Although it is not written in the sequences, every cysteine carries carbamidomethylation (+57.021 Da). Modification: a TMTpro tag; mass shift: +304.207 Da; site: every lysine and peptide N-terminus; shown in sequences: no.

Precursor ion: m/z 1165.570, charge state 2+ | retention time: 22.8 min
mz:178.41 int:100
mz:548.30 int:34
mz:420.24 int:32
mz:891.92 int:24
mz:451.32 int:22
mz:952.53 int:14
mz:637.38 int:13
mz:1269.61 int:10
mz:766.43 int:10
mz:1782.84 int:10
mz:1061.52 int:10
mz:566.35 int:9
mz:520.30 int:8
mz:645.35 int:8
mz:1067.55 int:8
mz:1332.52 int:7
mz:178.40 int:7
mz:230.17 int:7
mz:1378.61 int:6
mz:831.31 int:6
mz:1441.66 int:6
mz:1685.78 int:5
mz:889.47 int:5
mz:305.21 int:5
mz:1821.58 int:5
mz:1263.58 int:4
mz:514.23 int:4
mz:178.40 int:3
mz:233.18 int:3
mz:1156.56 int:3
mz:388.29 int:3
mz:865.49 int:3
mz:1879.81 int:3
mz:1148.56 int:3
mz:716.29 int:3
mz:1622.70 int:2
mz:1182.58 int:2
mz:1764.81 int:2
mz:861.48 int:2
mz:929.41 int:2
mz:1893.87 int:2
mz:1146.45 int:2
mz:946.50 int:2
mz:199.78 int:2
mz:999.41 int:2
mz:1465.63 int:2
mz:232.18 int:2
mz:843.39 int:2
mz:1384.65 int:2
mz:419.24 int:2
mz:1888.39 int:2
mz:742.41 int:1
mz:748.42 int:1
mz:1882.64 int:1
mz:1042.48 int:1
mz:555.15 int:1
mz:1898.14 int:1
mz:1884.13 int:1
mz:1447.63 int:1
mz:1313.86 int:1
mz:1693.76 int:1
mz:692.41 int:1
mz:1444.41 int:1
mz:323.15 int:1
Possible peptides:
  DQPPFGDSDDSVEADK | very strong
Elemental formula: C87[13C]14H154N20[15N]4O38
Calculated monoisotopic mass: 2329.1207 Da
Cleavages seen: 15 of 15
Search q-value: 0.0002
Protein: Mediator of DNA damage checkpoint protein 1 (MDC1, Q14676)
Measured neutral mass: 2329.125 Da
Order taken from the database: none
Annotation: 305.21 (intact tag); 420.24 (b1); 451.32 (y1); 514.23 (internal PPFGD); 520.30 (a2); 548.30 (b2); 566.35 (y2); 637.38 (y3); 645.35 (b3); 742.41 (b4); 748.42 (y4-H2O); 766.43 (y4); 843.39 (y13^2); 861.48 (a5); 865.49 (y5); 889.47 (b5); 891.92 (y14^2); 946.50 (b6); 952.53 (y6); 1061.52 (b7); 1067.55 (y7); 1148.56 (b8); 1156.56 (parent-H2O^2); 1182.58 (y8); 1263.58 (b9); 1269.61 (y9); 1378.61 (b10); 1384.65 (y10); 1441.66 (y11); 1447.63 (b11-H2O); 1465.63 (b11); 1685.78 (y13); 1693.76 (b13); 1782.84 (y14); 1879.81 (b15); 1893.87 (y15-NH3)

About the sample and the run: The sample comes from Homo sapiens. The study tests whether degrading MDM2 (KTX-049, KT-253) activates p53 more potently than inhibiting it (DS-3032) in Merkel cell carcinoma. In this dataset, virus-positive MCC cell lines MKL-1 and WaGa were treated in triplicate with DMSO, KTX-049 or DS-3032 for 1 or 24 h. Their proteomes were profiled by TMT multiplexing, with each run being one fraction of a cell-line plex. Protease: trypsin. MS2 spectra: HCD, acquired on Orbitrap Fusion Lumos.